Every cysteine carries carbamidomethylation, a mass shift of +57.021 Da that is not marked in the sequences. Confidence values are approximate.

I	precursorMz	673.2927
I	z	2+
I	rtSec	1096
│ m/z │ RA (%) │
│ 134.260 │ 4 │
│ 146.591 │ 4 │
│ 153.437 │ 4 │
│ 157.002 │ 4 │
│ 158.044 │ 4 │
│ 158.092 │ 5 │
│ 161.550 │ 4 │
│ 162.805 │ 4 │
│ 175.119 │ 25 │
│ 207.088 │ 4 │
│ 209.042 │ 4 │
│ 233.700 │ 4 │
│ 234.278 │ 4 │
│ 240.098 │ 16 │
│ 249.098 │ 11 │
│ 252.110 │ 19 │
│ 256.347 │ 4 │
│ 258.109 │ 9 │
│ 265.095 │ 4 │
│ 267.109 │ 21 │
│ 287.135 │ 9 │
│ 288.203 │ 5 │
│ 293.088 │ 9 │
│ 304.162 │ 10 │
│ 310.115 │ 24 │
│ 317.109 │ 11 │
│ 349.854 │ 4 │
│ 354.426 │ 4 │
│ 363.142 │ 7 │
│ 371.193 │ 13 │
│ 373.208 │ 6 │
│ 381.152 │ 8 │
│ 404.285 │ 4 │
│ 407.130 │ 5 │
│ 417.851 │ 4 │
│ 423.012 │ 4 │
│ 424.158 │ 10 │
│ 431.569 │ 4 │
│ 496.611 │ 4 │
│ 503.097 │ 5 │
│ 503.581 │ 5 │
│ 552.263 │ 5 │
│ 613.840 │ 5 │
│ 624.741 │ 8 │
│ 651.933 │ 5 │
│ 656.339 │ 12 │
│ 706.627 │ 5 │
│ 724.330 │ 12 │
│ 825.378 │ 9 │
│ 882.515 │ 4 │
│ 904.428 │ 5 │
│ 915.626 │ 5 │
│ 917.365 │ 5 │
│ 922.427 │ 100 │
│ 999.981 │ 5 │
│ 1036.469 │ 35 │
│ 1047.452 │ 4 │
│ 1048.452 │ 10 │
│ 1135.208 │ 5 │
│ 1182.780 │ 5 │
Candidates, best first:
1) [Carbamyl]-EHNPTQYEER | 0.99
Modifications: carbamylation on the N-terminus | Elemental formula: C55H80N18O22 | Share of listed intensity explained: 47% | Protein match: Integrin-linked kinase-associated serine/threonine phosphatase 2C (ILKAP, Q9H0C8) | Taxon: Homo sapiens | Neutral mass: 1344.571 Da
Peak assignments: 158.09: y1-NH3 | 175.12: y1 | 252.11: internal HN | 287.14: y2-NH3 | 304.16: y2 | 310.12: b2 | 407.13: b3-NH3 | 424.16: b3 | 724.33: y5 | 825.38: y6 | 922.43: y7 | 1036.47: y8

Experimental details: Biological source: Homo sapiens. Sample details: clinical group: histologically normal; time: adult; material: monocytes; extract: basic reversed-phase peptide fractionation; method: basic reversed-phase fractionation, LTQ Orbitrap Elite; fraction: 01. Protease: trypsin. Fragment ions were generated by HCD.